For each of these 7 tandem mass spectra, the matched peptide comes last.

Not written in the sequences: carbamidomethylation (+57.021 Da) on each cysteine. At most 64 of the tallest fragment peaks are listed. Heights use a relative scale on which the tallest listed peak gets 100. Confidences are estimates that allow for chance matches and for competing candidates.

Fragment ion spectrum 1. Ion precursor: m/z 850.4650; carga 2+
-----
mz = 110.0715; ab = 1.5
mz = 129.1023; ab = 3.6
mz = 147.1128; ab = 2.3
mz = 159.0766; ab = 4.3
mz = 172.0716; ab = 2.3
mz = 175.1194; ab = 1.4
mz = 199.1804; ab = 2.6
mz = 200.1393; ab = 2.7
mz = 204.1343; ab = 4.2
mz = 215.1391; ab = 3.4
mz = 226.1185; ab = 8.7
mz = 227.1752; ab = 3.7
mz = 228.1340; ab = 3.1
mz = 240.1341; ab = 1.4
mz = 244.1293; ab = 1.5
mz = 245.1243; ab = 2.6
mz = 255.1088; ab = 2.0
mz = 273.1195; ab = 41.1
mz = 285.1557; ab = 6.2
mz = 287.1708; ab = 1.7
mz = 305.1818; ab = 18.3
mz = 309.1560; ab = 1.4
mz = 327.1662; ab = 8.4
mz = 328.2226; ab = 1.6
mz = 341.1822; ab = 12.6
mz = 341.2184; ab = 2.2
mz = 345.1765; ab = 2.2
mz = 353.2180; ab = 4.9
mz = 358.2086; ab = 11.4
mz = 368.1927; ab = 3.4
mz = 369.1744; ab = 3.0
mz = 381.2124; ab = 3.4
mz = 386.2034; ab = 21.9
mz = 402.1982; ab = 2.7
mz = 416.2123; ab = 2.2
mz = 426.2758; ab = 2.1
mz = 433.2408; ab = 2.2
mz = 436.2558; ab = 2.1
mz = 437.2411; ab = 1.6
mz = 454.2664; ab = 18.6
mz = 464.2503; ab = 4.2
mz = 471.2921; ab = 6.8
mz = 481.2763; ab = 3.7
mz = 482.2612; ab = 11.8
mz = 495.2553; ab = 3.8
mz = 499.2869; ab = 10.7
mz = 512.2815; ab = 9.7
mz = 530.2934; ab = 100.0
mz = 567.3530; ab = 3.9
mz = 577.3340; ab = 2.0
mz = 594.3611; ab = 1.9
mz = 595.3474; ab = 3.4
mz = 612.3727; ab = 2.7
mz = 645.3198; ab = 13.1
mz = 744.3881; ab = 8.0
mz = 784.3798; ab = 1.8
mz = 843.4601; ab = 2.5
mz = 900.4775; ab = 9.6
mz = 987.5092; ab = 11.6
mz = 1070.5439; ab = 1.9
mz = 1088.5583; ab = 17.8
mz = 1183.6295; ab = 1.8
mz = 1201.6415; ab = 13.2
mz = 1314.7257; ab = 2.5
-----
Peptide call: TGNLLLTSGVVDPQTGK (prob. 99%)
Mass error: +0.1 ppm
Protein's organism: Spodoptera frugiperda
Annotated peaks:
129.1023	y1-H2O
147.1128	y1
159.0766	b2
172.0716	internal GN
199.1804	internal LL-CO
200.1393	internal NL-CO
204.1343	y2
215.1391	internal LT
226.1185	internal PQ
227.1752	internal LL
228.1340	internal NL
244.1293	internal SGV
245.1243	a3
255.1088	b3-H2O
273.1195	b3
285.1557	internal GNL
287.1708	y3-H2O
305.1818	y3
309.1560	internal PQT-H2O
327.1662	internal PQT
328.2226	internal LLT
341.2184	internal NLL
345.1765	internal TSGV
358.2086	a4
368.1927	b4-H2O
369.1744	b4-NH3
386.2034	b4
416.2123	y4-NH3
433.2408	y4
471.2921	a5
481.2763	b5-H2O
482.2612	b5-NH3
499.2869	b5
512.2815	y5-H2O
530.2934	y5
594.3611	b6-H2O
595.3474	b6-NH3
612.3727	b6
645.3198	y6
744.3881	y7
843.4601	y8
900.4775	y9
987.5092	y10
1070.5439	y11-H2O
1088.5583	y11
1183.6295	y12-H2O
1201.6415	y12
1314.7257	y13

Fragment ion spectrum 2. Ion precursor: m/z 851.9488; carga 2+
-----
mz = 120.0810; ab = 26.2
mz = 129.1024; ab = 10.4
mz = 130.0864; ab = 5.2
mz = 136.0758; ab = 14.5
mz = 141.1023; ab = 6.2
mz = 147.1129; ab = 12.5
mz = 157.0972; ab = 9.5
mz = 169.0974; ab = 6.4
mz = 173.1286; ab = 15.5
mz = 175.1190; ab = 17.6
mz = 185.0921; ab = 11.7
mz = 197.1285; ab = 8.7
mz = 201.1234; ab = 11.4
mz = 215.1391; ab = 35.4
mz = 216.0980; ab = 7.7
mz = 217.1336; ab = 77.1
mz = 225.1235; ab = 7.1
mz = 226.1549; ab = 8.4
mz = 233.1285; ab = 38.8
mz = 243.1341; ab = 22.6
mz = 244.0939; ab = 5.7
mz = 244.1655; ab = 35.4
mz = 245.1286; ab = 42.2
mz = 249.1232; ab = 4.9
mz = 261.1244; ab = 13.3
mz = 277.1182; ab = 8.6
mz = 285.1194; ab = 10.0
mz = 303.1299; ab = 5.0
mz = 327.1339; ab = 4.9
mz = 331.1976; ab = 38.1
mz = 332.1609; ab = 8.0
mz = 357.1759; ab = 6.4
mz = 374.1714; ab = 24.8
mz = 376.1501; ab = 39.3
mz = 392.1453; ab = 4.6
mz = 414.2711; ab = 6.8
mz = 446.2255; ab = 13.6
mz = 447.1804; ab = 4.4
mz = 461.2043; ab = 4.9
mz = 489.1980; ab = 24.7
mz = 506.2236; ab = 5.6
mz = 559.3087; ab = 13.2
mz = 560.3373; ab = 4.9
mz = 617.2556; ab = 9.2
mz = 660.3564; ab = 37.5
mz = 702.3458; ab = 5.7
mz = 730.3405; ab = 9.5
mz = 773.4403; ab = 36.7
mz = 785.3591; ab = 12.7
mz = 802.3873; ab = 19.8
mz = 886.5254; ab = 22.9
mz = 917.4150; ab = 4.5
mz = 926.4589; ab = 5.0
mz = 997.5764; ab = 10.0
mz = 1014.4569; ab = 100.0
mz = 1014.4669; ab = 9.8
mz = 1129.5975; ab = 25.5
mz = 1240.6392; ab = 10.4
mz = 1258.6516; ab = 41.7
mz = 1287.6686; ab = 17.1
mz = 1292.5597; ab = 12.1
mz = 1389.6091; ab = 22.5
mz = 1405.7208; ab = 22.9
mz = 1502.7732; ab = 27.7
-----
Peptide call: ISPFEDQLLTLDSPK (prob. 99%)
Mass error: +0.3 ppm
Protein's organism: Spodoptera frugiperda
Annotated peaks:
120.0810	imm. F
129.1024	y1-H2O
130.0864	y1-NH3
147.1129	y1
173.1286	a2
201.1234	b2
226.1549	y2-H2O
244.1655	y2
331.1976	y3
332.1609	internal SPF
357.1759	internal DQL
374.1714	internal PFE
392.1453	internal FED
446.2255	y4
461.2043	internal SPFE
489.1980	internal PFED
559.3087	y5
617.2556	internal PFEDQ
660.3564	y6
730.3405	internal PFEDQL
773.4403	y7
886.5254	y8
1240.6392	b11-NH3
1258.6516	y11
1405.7208	y12
1502.7732	y13

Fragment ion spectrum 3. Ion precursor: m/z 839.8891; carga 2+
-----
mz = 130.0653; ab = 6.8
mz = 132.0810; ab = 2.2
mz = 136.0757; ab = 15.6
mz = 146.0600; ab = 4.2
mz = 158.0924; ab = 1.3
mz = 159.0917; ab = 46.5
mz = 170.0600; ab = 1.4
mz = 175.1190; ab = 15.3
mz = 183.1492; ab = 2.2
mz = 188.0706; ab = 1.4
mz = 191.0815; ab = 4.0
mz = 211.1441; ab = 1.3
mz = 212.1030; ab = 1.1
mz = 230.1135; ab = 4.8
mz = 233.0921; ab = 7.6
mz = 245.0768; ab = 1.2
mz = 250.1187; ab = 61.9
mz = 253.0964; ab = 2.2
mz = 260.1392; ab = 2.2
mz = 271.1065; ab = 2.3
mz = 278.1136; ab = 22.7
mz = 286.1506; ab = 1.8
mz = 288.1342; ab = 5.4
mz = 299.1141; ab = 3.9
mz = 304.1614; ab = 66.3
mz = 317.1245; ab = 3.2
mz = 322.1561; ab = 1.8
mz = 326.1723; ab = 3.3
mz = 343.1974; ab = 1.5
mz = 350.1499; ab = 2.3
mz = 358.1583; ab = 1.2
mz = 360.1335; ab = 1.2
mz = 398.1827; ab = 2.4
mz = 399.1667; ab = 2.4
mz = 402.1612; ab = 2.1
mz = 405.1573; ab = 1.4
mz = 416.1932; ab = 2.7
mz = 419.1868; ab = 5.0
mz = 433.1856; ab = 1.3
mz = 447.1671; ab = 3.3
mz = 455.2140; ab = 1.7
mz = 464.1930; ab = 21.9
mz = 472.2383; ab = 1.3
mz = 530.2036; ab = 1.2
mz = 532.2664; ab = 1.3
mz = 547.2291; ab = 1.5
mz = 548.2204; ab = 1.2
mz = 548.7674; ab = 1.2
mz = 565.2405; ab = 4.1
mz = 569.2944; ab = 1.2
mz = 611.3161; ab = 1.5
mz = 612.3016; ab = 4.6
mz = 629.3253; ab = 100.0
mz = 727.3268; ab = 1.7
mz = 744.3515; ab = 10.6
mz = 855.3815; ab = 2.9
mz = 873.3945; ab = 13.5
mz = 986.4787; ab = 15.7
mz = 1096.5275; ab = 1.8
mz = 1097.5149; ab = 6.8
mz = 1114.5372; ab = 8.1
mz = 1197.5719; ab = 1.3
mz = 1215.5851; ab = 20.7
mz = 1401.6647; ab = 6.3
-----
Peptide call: NYWTQLEDPLDER (prob. 99%)
Mass error: +0.1 ppm
Protein's organism: Spodoptera frugiperda
Annotated peaks:
136.0757	imm. Y
158.0924	y1-NH3
159.0917	imm. W
175.1190	y1
183.1492	internal PL-CO
211.1441	internal PL
212.1030	internal TQ-H2O
230.1135	internal TQ
245.0768	internal ED
250.1187	a2
260.1392	internal WT-CO
278.1136	b2
286.1506	y2-H2O
288.1342	internal WT
304.1614	y2
322.1561	internal YW-CO
326.1723	internal DPL
343.1974	internal TQL
350.1499	internal YW
358.1583	internal LED
398.1827	internal WTQ-H2O
402.1612	y3-NH3
416.1932	internal WTQ
419.1868	y3
447.1671	b3-NH3
455.2140	internal LEDP
464.1930	b3
472.2383	internal TQLE
547.2291	b4-H2O
548.7674	y9-H2O 2+
565.2405	b4
611.3161	y5-H2O
612.3016	y5-NH3
629.3253	y5
727.3268	y6-NH3
744.3515	y6
855.3815	y7-H2O
873.3945	y7
986.4787	y8
1096.5275	y9-H2O
1097.5149	y9-NH3
1114.5372	y9
1197.5719	y10-H2O
1215.5851	y10
1401.6647	y11

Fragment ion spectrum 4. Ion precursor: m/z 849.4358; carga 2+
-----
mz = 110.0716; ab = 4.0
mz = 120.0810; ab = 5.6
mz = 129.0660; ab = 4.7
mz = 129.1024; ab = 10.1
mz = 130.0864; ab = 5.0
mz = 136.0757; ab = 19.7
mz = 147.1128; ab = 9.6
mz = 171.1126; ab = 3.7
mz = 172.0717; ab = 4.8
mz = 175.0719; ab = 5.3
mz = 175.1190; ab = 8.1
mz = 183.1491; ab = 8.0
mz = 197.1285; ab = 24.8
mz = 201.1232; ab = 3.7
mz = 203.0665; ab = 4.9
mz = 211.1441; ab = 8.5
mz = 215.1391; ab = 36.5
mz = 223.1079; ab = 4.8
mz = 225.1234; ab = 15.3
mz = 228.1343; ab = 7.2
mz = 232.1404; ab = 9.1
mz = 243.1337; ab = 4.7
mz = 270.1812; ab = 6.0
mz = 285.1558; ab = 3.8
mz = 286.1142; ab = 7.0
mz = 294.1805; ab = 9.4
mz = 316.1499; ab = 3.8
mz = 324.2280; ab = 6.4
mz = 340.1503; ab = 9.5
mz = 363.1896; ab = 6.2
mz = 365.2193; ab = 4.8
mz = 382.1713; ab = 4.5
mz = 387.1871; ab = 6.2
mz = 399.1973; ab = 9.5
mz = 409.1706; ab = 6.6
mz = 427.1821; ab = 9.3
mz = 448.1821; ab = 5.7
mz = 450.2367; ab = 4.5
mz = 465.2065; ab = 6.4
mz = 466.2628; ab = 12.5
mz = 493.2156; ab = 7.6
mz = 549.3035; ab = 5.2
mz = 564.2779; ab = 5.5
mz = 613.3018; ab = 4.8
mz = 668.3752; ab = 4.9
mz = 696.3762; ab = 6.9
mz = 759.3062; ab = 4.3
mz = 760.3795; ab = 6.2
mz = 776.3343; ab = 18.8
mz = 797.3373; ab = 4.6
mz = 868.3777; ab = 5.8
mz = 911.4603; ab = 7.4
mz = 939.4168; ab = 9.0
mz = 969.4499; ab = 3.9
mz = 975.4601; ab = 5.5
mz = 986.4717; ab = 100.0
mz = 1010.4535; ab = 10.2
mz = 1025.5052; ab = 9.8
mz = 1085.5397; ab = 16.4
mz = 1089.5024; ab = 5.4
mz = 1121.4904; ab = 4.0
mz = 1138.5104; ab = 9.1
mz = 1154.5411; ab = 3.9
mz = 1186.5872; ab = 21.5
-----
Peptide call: INGNLTVPLPGEASCR (prob. 99%)
Mass error: +0.2 ppm
Annotated peaks:
175.1190	y1
228.1343	b2
285.1558	b3
286.1142	internal NGN
365.2193	internal PLPG
382.1713	b4-NH3
399.1973	b4
493.2156	y4
759.3062	y7-NH3
776.3343	y7
969.4499	y9-NH3
986.4717	y9
1085.5397	y10
1186.5872	y11

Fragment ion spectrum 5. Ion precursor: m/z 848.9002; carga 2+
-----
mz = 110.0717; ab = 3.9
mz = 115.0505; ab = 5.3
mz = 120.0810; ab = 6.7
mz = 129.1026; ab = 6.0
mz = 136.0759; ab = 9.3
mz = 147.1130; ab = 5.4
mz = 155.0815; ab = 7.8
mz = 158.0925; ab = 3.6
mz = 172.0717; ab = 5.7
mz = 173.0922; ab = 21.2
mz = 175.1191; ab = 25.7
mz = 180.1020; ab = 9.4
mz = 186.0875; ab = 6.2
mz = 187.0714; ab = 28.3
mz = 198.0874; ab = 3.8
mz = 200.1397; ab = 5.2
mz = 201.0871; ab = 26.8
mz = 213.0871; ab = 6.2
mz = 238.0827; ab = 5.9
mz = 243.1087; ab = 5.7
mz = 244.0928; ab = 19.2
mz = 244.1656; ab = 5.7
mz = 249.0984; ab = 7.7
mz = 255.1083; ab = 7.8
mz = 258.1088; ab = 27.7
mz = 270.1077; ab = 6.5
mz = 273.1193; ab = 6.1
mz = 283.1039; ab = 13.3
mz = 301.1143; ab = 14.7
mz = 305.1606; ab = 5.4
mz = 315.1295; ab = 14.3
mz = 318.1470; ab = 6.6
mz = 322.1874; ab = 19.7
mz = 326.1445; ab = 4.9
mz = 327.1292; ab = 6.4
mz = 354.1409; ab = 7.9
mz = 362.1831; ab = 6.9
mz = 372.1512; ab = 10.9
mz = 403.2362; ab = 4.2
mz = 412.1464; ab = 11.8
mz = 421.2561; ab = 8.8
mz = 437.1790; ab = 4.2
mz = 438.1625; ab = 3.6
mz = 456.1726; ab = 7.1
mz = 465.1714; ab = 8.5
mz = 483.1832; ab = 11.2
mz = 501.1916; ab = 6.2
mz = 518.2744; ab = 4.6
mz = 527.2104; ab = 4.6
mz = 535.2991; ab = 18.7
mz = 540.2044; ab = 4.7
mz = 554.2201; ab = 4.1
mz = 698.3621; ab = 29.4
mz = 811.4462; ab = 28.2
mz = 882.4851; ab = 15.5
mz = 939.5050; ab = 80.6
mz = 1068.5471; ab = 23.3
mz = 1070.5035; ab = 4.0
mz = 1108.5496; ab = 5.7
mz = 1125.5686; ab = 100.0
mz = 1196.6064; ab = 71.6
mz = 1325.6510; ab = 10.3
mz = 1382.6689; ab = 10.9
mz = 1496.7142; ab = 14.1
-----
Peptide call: AEGGGEAGEGALYNVFR (prob. 99%)
Mass error: +0.3 ppm
Annotated peaks:
115.0505	internal GG
120.0810	imm. F
136.0759	imm. Y
158.0925	y1-NH3
172.0717	internal GGG
173.0922	a2
175.1191	y1
187.0714	internal EG
201.0871	b2
244.0928	internal EGG
258.1088	b3
301.1143	internal EGGG
305.1606	y2-NH3
315.1295	b4
322.1874	y2
354.1409	b5-H2O
372.1512	b5
421.2561	y3
483.1832	b6-H2O
501.1916	b6
518.2744	y4-NH3
535.2991	y4
554.2201	b7-H2O
698.3621	y5
811.4462	y6
882.4851	y7
939.5050	y8
1068.5471	y9
1108.5496	y10-NH3
1125.5686	y10
1196.6064	y11
1325.6510	y12
1382.6689	y13
1496.7142	y15

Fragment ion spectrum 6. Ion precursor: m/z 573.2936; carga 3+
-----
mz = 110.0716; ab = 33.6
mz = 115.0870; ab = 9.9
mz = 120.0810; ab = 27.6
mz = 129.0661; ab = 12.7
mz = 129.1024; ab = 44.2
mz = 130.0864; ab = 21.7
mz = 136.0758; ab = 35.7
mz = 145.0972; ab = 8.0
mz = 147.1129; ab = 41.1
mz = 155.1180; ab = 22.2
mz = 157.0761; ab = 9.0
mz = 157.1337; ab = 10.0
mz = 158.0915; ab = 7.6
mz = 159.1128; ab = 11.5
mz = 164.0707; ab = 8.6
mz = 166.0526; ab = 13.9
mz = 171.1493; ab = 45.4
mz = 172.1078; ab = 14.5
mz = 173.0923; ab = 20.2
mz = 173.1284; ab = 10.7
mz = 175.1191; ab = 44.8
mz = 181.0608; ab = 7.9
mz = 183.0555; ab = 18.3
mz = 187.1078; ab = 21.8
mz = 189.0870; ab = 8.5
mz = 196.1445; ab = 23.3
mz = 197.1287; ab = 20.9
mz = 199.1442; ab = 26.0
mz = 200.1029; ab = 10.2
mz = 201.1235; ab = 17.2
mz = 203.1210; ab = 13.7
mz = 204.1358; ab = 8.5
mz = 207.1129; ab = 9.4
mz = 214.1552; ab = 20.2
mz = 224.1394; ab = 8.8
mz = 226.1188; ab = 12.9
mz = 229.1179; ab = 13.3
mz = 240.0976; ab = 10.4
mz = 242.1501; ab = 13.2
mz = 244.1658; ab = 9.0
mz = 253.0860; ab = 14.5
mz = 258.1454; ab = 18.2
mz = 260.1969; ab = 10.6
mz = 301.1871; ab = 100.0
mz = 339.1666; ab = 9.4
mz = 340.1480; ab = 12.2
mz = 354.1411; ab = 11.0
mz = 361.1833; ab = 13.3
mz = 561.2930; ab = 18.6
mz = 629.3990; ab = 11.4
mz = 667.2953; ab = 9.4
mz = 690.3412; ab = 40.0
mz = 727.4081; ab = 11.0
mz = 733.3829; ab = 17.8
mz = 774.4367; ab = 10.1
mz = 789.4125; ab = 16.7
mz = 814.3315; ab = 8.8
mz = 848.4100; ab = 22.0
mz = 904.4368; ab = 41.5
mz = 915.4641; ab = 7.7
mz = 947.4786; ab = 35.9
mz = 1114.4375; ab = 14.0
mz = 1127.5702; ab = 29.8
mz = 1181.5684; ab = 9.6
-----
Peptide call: LPQPTHEEEFVVHR (prob. 90%)
Mass error: +0.4 ppm
Annotated peaks:
110.0716	imm. H
120.0810	imm. F
158.0915	y1-NH3
175.1191	y1
690.3412	y11 2+
915.4641	y7
1181.5684	y9

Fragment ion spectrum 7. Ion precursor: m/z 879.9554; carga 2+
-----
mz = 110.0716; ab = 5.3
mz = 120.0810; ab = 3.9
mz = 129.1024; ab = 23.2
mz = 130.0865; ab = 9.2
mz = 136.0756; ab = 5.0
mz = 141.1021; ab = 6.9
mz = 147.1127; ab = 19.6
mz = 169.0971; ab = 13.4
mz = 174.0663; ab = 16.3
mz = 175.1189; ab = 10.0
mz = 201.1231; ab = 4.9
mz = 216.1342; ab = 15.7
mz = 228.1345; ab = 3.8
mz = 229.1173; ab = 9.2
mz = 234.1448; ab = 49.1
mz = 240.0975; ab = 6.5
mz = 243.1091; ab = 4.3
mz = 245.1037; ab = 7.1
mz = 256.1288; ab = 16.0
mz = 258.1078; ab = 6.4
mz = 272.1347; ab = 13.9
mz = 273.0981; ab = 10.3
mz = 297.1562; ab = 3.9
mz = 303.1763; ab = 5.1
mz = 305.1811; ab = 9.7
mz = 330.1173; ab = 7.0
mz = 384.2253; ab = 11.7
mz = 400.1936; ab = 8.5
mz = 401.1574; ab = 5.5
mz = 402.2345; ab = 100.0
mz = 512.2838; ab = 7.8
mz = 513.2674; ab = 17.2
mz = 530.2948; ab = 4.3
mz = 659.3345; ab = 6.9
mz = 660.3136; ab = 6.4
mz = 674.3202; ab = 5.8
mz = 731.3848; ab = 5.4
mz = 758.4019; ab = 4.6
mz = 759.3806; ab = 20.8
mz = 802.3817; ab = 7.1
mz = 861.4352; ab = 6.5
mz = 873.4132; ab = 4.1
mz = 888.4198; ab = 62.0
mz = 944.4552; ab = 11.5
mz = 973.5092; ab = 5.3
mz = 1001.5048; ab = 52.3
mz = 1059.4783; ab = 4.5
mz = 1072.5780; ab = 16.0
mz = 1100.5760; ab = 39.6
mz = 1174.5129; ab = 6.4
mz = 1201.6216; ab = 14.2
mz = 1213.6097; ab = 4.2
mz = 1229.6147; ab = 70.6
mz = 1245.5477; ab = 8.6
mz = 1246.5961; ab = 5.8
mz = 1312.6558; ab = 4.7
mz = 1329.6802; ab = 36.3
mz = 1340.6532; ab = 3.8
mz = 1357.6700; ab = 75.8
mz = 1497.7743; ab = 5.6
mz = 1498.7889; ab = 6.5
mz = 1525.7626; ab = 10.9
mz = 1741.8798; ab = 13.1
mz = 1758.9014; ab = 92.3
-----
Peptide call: RDQPYVEIVEQPASK (prob. 99%)
Mass error: +0.8 ppm
Annotated peaks:
129.1024	y1-H2O
130.0865	y1-NH3
136.0756	imm. Y
141.1021	internal PA-CO
147.1127	y1
169.0971	internal PA
201.1231	internal VE-CO
216.1342	y2-H2O
229.1173	internal VE
234.1448	y2
240.0975	internal EQ-H2O
256.1288	internal PAS
258.1078	internal EQ
272.1347	b2
297.1562	internal QPA
305.1811	y3
384.2253	y4-H2O
400.1936	b3
402.2345	y4
512.2838	y5-H2O
513.2674	y5-NH3
530.2948	y5
659.3345	y6
660.3136	b5
731.3848	a6
758.4019	y7
759.3806	b6
888.4198	b7
973.5092	a8
1001.5048	b8
1072.5780	a9
1100.5760	b9
1201.6216	a10
1229.6147	b10
1329.6802	a11
1340.6532	b11-NH3
1357.6700	b11
1497.7743	a13
1498.7889	a13 isotope
1525.7626	b13
1758.9014	prec

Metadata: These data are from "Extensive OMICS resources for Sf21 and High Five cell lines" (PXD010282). Species in the dataset: Spodoptera frugiperda and Trichoplusia ni. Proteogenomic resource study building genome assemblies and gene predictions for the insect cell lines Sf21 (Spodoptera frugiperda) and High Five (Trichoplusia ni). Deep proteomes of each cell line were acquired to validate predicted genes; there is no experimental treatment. Digestion was done with trypsin. Fragment peaks have been charge-reduced to 1+ wherever their charge could be determined.